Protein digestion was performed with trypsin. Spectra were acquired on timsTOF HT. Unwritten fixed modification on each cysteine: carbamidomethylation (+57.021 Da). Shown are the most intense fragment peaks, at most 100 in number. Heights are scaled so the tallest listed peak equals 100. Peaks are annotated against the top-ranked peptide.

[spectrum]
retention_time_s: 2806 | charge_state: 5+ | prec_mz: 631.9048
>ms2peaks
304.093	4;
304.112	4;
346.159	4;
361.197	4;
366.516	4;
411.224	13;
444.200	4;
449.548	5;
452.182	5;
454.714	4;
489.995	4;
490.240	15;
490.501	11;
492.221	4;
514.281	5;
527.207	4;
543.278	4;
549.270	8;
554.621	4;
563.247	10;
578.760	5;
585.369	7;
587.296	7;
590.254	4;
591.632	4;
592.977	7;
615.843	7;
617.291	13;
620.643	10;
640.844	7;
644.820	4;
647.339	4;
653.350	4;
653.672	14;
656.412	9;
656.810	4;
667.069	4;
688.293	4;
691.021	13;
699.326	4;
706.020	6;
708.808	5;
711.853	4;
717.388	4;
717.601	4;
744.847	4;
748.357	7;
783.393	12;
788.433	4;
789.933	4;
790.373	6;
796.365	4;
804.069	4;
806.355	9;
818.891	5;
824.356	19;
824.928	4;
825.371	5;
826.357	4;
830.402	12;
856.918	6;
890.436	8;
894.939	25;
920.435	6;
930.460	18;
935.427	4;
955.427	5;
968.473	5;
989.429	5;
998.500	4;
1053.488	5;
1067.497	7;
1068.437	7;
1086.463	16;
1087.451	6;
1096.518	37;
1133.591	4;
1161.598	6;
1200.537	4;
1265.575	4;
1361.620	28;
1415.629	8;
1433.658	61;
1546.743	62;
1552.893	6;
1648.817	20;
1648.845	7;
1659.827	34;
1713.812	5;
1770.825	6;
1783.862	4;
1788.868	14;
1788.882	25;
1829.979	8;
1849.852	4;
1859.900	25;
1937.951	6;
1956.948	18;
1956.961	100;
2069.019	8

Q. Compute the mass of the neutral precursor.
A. 3154.488 Da, i.e. (m/z − 1.00728) × 5.

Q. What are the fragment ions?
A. y(13) at 1546.743; y(12) at 1433.658; y(9) at 1096.518; y(14) at 1659.827; y(16) at 1859.900; y(15)++ at 894.939; b(7) at 824.356; y(17) at 1956.948; y(16)++ at 930.460; b(9) at 1086.463; y(15) at 1788.868; y(10)++ at 617.291; internal LPAE at 411.224; y(14)++ at 830.402; y(6) at 783.393; y(16)+++ at 620.643; b(5) at 563.247; b(7)-H2O at 806.355; y(12)-H2O at 1415.629; b(9)-H2O at 1068.437; y(12)-NH3++ at 708.808; b(3) at 361.197; b(14)-H2O++ at 796.365

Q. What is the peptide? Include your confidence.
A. MKTSDFNFDLPAELLAEHPSEHRDEAR [99%]